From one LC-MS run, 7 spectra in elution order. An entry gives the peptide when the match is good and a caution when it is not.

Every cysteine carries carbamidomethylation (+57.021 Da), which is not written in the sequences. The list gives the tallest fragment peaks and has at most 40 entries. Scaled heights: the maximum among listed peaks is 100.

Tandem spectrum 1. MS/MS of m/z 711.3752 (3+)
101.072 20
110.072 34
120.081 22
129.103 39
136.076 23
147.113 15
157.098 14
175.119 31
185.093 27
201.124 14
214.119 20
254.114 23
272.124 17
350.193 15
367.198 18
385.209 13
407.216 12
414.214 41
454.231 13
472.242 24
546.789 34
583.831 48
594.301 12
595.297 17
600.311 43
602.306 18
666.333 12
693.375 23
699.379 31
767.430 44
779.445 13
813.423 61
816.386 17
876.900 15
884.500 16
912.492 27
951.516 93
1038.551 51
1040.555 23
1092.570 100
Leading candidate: RSEGAVVNVQPTDKEFTVR
Match confidence: strong
Elemental formula: C91H150N28O31 | Explained intensity: 41% | From protein: Immunoglobulin superfamily member 3 (IGSF3, O75054)
What each peak is:
y9: 1092.570
b8: 813.423
b6: 600.311
y9++: 546.789
b7: 699.379
y1: 175.119
b9: 912.492
b10: 1040.555
immonium F: 120.081
immonium Q: 101.072
y10-NH3++: 602.306
a9: 884.500
b7++: 350.193
y6: 779.445
b8++: 407.216
Further peaks fit a co-eluting peptide: SPSLSPSPPSPLEK [z=2] - y1 147.113, b2 185.093, b3 272.124, b4 385.209, b5 472.242, y7 767.430, y9 951.516, y10 1038.551

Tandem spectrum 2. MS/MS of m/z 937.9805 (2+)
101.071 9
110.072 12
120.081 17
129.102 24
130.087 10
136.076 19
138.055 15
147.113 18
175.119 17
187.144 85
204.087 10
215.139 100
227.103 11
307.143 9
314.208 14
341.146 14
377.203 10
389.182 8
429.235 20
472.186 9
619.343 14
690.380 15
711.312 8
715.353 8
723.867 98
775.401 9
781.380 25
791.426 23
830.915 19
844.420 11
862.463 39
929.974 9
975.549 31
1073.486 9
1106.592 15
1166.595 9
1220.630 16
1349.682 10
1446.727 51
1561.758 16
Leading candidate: TLVDPENMLATANKTEK
Match confidence: very strong
Elemental formula: C79H135N21O29S | Explained intensity: 80% | From protein: Serine/threonine-protein phosphatase 4 regulatory subunit 3A (PPP4R3A, Q6IN85)
What each peak is:
b2: 215.139
y13++: 723.867
a2: 187.144
y13: 1446.727
y8: 862.463
y9: 975.549
y14++: 781.380
y1-H2O: 129.102
y7: 791.426
b4: 429.235
y15++: 830.915
y1: 147.113
y14: 1561.758
y11: 1220.630
y6: 690.380
y10: 1106.592
internal-PEN: 341.146
b3: 314.208
y5: 619.343
internal-PE: 227.103
y3: 377.203
y1-NH3: 130.087
y12: 1349.682
internal-PENM: 472.186
y13-NH3++: 715.353

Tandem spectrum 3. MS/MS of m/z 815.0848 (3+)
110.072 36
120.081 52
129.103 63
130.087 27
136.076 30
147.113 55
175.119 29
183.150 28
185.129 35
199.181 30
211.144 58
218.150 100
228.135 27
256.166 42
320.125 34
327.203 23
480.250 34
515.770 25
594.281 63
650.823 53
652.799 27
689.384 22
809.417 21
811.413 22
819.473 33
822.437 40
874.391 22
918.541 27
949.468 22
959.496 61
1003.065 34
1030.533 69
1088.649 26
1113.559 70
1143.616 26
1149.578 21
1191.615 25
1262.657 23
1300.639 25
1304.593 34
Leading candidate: SRKEEEDLEALIAHFQTLDAK
Match confidence: strong
Elemental formula: C106H171N29O37 | Explained intensity: 60% | From protein: Kelch domain-containing protein 4 (KLHDC4, Q8TBB5)
What each peak is:
y2: 218.150
b19++: 1113.559
y9: 1030.533
b10++: 594.281
y1-H2O: 129.103
y8: 959.496
y1: 147.113
b11++: 650.823
immonium F: 120.081
y7: 822.437
immonium H: 110.072
internal-AL: 185.129
y8++: 480.250
y1-NH3: 130.087
y10: 1143.616
y9++: 515.770
b11: 1300.639
b14++: 811.413
b7: 874.391
prec-NH3+++: 809.417

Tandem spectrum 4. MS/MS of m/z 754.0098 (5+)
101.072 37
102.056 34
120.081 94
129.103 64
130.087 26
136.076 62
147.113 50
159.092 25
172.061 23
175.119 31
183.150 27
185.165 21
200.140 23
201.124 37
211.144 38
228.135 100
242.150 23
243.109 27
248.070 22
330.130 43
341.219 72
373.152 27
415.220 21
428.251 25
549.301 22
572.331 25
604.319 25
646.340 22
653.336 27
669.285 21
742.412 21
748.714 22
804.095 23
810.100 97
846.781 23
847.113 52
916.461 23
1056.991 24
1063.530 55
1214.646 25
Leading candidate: AKEVLSNINQLQPLIATHADLLLNSASQHSPDSLK
Match confidence: weak
What each peak is:
y23+++: 810.100
internal-LLN: 341.219
y1-H2O: 129.103
y1: 147.113
immonium Q: 101.072
immonium E: 102.056
y1-NH3: 130.087
b4: 428.251
y23++: 1214.646
b2: 200.140
b10++: 549.301
y6: 646.340
b7: 742.412

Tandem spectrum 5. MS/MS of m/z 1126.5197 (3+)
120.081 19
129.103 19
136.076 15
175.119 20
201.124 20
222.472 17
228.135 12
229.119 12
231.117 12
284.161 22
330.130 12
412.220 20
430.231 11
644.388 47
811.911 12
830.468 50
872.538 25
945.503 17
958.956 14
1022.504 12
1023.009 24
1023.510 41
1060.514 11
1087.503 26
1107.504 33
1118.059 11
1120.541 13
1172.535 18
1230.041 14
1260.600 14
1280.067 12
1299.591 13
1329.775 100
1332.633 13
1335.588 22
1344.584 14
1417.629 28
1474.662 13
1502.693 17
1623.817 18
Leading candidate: LSTAGLFQ[Deamidated]TDCEHADSLAQAAEDDWPPFRK
Match confidence: weak
Alternative assignments: LSTAGLFQTDCEHADSLAQAAEDDWPPFRK as its M+1 isotope (very weak); LSTAGLFQTDCEHADSLAQ[Deamidated]AAEDDWPPFRK (very weak)
From protein: Lethal(2) giant larvae protein homolog 1 (LLGL1, Q15334)
What each peak is under the best match:
y6: 830.468
y5: 644.388
b3-H2O: 284.161
y23-H2O++: 1335.588
b2: 201.124
b5-H2O: 412.220
immonium F: 120.081
y1-H2O: 129.103
y9-NH3: 1172.535
y7: 945.503
y17++: 958.956
y23++: 1344.584
y10: 1260.600
y25++: 1474.662
y22++: 1280.067
b5: 430.231
y8: 1060.514

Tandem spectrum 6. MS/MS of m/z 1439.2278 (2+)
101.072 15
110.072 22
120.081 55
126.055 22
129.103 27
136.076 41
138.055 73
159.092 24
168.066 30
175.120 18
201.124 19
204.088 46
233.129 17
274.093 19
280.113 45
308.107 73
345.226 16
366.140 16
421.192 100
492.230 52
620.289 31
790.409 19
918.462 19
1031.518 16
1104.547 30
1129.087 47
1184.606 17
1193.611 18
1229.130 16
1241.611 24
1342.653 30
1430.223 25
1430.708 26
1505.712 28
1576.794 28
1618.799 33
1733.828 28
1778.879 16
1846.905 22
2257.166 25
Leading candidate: CFLAQPVTLLDIYTHWQQTSELGR as its M+1 isotope
Match confidence: strong
Elemental formula: C130H198N34O38S | Explained intensity: 70% | From protein: Treacle protein (TCOF1, Q13428)
What each peak is:
b3: 421.192
b2: 308.107
immonium F: 120.081
b4: 492.230
y19++: 1129.087
a2: 280.113
immonium Y: 136.076
y13: 1618.799
b5: 620.289
y9: 1104.547
y11: 1342.653
y12: 1505.712
y14: 1733.828
prec-NH3++: 1430.223
y19: 2257.166
immonium W: 159.092
y10: 1241.611
y15: 1846.905
immonium H: 110.072
y7: 790.409
internal-VT: 201.124
y8: 918.462
y1: 175.120
y20-NH3++: 1184.606
y3: 345.226
immonium Q: 101.072

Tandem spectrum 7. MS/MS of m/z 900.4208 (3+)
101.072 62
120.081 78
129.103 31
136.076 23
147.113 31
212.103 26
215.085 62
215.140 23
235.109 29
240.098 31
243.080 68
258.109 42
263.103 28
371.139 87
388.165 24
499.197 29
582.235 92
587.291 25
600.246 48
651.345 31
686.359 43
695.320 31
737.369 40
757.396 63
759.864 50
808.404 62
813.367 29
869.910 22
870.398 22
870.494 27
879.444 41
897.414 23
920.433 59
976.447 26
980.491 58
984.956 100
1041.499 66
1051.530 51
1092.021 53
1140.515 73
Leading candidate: CVQQTIETIEENIGWMDKNFDK as its M+1 isotope
Match confidence: strong
Elemental formula: C116H180N30O40S2 | Explained intensity: 53% | From protein: Endoplasmic reticulum aminopeptidase 1 (ERAP1, Q9NZ08)
What each peak is:
y16++: 984.956
b3-NH3: 371.139
immonium F: 120.081
y9: 1140.515
y17++: 1041.499
immonium Q: 101.072
y15++: 920.433
y18++: 1092.021
b5-NH3: 600.246
y5: 651.345
y1: 147.113
y1-H2O: 129.103
internal-FD-CO: 235.109
y13++: 813.367
b4-NH3: 499.197
internal-FD: 263.103
y16-NH3++: 976.447
b3: 388.165
internal-TI: 215.140
y7: 897.414
y14++: 869.910

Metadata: The sample was prepared from Homo sapiens. Sample conditions: material: bladder tissue; method: LC-MS/MS, Q Exactive HF. Digestion: trypsin. MS/MS fragmentation: HCD.